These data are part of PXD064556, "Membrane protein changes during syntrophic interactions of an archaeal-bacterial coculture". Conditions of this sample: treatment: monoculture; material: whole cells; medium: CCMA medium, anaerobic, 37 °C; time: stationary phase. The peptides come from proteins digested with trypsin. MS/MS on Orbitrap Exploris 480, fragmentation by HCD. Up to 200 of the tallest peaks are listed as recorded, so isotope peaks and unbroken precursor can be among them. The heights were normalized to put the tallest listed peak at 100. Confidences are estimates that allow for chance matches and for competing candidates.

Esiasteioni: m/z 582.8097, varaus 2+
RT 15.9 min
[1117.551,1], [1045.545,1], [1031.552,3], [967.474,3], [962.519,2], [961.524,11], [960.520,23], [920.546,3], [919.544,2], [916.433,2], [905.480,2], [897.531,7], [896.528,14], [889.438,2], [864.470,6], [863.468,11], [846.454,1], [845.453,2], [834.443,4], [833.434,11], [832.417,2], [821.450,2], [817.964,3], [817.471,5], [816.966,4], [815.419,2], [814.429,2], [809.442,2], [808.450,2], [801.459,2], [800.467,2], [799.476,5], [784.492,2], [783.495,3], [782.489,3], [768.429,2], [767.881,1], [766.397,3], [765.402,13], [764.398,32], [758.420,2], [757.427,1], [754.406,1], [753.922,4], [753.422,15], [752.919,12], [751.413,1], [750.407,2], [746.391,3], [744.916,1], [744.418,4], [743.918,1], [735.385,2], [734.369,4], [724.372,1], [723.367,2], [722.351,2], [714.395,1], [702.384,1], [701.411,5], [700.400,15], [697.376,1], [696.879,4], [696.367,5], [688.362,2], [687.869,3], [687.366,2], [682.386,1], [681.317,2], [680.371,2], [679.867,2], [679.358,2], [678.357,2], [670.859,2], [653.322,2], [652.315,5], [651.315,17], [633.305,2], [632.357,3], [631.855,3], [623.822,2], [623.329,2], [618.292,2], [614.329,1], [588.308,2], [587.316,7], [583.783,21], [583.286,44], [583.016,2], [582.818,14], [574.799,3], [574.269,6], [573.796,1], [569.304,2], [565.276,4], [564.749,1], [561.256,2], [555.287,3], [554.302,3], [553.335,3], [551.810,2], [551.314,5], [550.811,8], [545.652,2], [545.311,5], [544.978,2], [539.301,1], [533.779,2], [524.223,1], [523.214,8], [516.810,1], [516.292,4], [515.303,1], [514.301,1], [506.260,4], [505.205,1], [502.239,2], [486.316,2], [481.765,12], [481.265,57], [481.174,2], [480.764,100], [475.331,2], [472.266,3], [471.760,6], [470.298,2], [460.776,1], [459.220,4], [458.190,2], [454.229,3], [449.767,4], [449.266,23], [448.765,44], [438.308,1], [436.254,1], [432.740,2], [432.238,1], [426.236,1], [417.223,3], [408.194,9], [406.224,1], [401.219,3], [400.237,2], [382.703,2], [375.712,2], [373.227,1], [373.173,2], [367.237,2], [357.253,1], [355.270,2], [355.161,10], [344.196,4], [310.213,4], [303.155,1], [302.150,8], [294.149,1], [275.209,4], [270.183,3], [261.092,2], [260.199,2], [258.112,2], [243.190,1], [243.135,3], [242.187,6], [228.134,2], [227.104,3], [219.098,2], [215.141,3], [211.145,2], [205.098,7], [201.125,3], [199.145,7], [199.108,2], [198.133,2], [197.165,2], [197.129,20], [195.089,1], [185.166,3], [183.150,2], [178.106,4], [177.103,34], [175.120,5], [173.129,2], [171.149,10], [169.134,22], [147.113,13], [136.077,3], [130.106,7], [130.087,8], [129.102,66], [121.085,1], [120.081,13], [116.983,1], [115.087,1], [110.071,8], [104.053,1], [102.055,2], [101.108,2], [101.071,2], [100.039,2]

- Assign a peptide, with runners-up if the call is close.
  GFPVIKDGGM(+15.99)K [0.99]

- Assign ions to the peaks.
  y1 147.113
y2 294.149
y4 408.194
y5 523.214
y6 651.315
y7 764.398
y7(2+) 382.703
y8 863.468
y8(2+) 432.238
y9 960.520
y9(2+) 480.764
y10(2+) 554.302
b2 205.098
b3 302.150
b4 401.219
b5 514.301
b7 757.427
y1-H2O 129.102
y1-NH3 130.087
y4-CH4SO 344.196
y5-CH4SO 459.220
y5-H2O 505.205
y6-CH4SO 587.316
y6-H2O 633.305
y7-CH4SO 700.400
y7-H2O 746.391
y8-H2O 845.453
y8-CH4SO(2+) 400.237
y9-CH4SO 896.528
y9-CH4SO(2+) 448.765
y9-H2O(2+) 471.760
a2 177.103
a4 373.227
parent-CH4SO(2+) 550.811
internal-PVI 310.213
internal-PVIK 438.308
internal-PVIKD 553.335
imm(K) 101.108
imm(M) 104.053
imm(F) 120.081
imm(F)+i 121.085
y1-H2O+i 130.106
a2+i 178.106
b3+i 303.155
y9-CH4SO(2+)+i 449.266
y9-CH4SO(2+)+2i 449.767
y9-H2O(2+)+i 472.266
y9(2+)+i 481.265
y9(2+)+2i 481.765
parent-CH4SO(2+)+i 551.314
parent-CH4SO(2+)+2i 551.810
y6+i 652.315
y6+2i 653.322
y7+i 765.402
y8-H2O+i 846.454
y8+i 864.470
y9-CH4SO+i 897.531
y9+i 961.524
y9+2i 962.519

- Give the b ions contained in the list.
  b2, b3, b4, b5 and b7.

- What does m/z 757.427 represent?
  m/z: 757.427 | Ion: b7 | Description: the first 7 residues (GFPVIKD), charge 1+

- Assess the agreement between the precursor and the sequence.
  Calculated m/z: 582.8077; error: +3.4 ppm.